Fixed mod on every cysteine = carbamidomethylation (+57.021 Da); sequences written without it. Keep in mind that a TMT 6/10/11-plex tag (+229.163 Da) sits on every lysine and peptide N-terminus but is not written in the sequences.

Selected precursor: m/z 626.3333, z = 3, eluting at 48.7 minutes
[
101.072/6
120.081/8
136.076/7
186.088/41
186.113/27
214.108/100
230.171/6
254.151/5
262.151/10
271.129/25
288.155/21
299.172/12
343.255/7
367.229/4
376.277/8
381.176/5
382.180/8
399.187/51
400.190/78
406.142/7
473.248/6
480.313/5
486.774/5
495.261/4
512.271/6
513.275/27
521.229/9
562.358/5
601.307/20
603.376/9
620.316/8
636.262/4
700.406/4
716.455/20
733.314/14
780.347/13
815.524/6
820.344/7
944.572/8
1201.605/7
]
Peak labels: 262.151 y2; 521.229 y5; 636.262 y6; 733.314 y7; 820.344 y8; 343.255 b1; 603.376 b3; 716.455 b4; 815.524 b5; 944.572 b6; 136.076 Y immonium; 230.171 cleaved tag
Interpretation: LPYLVELSPDGSDSR 0.99
Calculated monoisotopic mass: 1875.9781 Da
Intensity explained: 17%
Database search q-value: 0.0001
Species: Rattus norvegicus
Precursor neutral mass: 1875.978 Da
Stretches of unproven order: P2-Y3, G11-D13, S14-R15
Another precursor seems to contribute: HLYTLDGGDIINALCFSPNR (4+, m/z 627.08): 473.248 y4; 480.313 b2; 620.316 y5; 780.347 y6; 1201.605 b9

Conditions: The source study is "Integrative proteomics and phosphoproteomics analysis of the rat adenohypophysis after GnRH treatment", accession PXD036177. Taxon: Rattus norvegicus. Recorded for this sample: material: adenohypophysis; multiplexed conditions: negative control and GnRH (gonadorelin) treated. Proteolysis was carried out with trypsin. MS/MS on Q Exactive HF, fragmentation by HCD.